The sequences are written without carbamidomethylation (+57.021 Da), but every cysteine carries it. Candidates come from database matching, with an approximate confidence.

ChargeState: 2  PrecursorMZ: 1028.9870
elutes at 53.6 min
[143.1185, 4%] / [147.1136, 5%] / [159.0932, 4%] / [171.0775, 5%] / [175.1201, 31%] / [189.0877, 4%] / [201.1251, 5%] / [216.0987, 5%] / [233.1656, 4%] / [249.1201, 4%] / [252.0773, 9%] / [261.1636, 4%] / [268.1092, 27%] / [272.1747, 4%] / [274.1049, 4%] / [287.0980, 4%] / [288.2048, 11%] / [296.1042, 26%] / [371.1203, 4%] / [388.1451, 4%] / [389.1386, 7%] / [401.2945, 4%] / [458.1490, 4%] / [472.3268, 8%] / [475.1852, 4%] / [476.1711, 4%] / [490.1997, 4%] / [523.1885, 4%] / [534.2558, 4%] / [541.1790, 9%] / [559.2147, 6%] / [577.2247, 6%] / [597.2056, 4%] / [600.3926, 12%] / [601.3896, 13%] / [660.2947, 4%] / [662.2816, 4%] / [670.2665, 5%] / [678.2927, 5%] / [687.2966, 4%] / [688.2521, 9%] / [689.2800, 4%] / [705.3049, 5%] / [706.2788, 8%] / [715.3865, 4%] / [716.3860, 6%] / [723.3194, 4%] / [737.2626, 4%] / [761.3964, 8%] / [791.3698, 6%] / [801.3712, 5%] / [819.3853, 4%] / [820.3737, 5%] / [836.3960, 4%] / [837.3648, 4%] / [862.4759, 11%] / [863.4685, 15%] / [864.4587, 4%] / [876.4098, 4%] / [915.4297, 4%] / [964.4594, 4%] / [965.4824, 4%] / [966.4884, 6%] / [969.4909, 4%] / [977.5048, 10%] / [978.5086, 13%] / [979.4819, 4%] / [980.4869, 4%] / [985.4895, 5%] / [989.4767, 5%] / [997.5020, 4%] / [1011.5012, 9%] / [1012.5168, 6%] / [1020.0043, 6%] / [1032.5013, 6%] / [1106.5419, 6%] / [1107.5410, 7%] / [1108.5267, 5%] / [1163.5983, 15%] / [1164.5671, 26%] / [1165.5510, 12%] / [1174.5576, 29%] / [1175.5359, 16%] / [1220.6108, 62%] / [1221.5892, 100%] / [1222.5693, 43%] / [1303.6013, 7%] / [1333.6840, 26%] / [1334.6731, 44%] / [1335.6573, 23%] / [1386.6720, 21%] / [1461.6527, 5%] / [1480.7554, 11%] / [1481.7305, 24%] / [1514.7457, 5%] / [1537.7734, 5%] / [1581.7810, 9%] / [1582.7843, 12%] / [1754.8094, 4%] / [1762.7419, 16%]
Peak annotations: 175.12 [y1 +R]; 288.20 [y2 +L]; 401.29 [y3 +L]; 472.33 [y4 +A]; 716.39 [y6 +DQ(+0.98)]; 863.47 [y7 +F]; 978.51 [y8 +D]; 1107.54 [y9 +E]; 1164.57 [y10 +G]; 1221.59 [y11 +G]; 1334.67 [y12 +L]; 1481.73 [y13 +F]; 1582.78 [y14 +T]; 1754.81 [y16 +GD]; 189.09 [b2 +ST]; 475.19 [b5 +NGD]; 836.40 [b8 +TFL]; 171.08 [b2-H2O]; 458.15 [b5-NH3]; 706.28 [b7-NH3]; 274.10 [int(GDT)]; 287.10 [int(NGD)]
Interpretation: STNGDTFLGGEDFDQ(+0.98)ALLR (confidence 0.60)
Measured neutral mass: 2055.959 Da

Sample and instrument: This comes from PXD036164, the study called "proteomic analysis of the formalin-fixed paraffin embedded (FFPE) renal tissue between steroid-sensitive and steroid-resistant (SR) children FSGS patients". Sample origin: Homo sapiens. Sample conditions: material: kidney biopsy, formalin-fixed paraffin-embedded; clinical group: focal segmental glomerulosclerosis (children). The protease here was trypsin. Instrument and fragmentation method: Q Exactive HF, HCD.